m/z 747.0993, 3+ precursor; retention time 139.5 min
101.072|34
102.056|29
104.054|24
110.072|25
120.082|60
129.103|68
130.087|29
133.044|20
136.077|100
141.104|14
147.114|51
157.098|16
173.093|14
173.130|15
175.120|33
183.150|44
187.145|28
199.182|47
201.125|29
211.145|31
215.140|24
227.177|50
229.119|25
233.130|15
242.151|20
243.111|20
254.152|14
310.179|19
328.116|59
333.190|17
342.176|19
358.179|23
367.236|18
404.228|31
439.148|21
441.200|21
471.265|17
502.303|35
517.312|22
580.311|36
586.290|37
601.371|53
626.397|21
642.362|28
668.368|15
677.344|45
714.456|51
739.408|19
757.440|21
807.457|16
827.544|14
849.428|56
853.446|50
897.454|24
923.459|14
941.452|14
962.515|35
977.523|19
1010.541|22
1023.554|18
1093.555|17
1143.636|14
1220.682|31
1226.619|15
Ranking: {"ILLQSAPPYIDSNLIVNQIK": 0.90}
Chemical formula: C103H171N25O30 | Calculated monoisotopic mass: 2238.2624 Da | Precursor mass error: +6.1 ppm | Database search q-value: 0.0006 | Stretches of unproven order: L3-A6, P7-I10, D11-N13, N17-I19
Peak annotations: 101.072 (Q immonium), 129.103 (y1-18), 130.087 (y1-17), 136.077 (Y immonium), 147.114 (y1), 199.182 (a2), 227.177 (b2), 358.179 (int. PPY), 471.265 (int. PPYI), 502.303 (y4), 586.290 (int. PPYID), 601.371 (y5), 626.397 (b6), 714.456 (y6), 807.457 (y14^2), 827.544 (y7), 1143.636 (y10)

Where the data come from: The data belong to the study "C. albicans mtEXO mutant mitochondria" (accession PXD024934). Derived from Candida albicans. Recorded for this sample: material: isolated mitochondria; extract: FASP trypsin digest. Proteins were proteolysed with trypsin. Acquisition details: instrument LTQ Orbitrap Elite, fragmentation HCD.